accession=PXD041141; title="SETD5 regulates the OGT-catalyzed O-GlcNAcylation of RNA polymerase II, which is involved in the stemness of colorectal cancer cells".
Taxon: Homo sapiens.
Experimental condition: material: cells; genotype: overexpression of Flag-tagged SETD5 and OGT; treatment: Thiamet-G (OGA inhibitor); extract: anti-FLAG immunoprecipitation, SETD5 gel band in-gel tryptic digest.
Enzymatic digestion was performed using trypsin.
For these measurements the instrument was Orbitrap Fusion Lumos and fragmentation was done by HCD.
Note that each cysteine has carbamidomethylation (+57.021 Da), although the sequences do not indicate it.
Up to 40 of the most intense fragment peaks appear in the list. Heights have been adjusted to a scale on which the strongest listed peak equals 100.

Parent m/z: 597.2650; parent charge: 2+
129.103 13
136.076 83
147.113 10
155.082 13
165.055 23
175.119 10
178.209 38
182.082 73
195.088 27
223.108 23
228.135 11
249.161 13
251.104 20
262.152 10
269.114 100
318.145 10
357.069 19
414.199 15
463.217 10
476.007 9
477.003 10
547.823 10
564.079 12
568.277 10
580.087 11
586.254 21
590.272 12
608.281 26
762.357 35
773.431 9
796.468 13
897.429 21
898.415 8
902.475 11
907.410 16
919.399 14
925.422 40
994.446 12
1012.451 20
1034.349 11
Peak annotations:
136.076,Y immonium
155.082,int. PG
182.082,y1
195.088,b2
251.104,y2-H2O
269.114,y2
318.145,int. PGY
414.199,int. PTQS
463.217,b9++
568.277,int. PTQSPG
586.254,y5
590.272,b6-H2O
608.281,b6
762.357,b8
897.429,a9
907.410,b9-H2O
925.422,b9
994.446,b10-H2O
1012.451,b10
Match: GHPTQSPGYSY
Chance of being right: 99%
Monoisotopic mass: 1192.5149 Da
Mass error: +0.5 ppm
Explained intensity: 66%
Cleavages seen: 5 of 10
Protein: Histone-lysine N-methyltransferase SETD5 (SETD5, Q9C0A6)
Taxon: Homo sapiens
Precursor neutral mass: 1192.515 Da
Cleavage: one end was not made by the enzyme